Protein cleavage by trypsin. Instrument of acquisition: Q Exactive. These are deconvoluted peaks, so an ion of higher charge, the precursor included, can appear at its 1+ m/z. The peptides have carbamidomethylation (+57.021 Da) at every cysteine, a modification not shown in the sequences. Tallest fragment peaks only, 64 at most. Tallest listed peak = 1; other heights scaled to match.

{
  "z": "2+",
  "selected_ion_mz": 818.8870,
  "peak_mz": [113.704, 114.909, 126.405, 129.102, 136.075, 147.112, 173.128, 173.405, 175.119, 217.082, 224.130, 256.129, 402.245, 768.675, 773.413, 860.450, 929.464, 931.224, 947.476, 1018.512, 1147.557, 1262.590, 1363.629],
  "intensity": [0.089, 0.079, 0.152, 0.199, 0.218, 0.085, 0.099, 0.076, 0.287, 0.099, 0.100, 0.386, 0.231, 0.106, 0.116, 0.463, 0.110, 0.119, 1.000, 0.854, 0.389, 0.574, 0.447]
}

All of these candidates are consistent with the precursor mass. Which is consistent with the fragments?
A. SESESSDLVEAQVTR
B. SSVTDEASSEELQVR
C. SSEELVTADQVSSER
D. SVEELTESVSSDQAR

B fits best. Matches among the b and y ions: 2 for A, 9 for B, 1 for C and 1 for D.

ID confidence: confident
Identified fragments: {"947.476": "y8", "1018.512": "y9", "1262.590": "y11", "860.450": "y7", "1363.629": "y12", "1147.557": "y10", "256.129": "b3-H2O", "175.119": "y1", "402.245": "y3", "773.413": "y6", "929.464": "y8-H2O", "217.082": "internal TD"}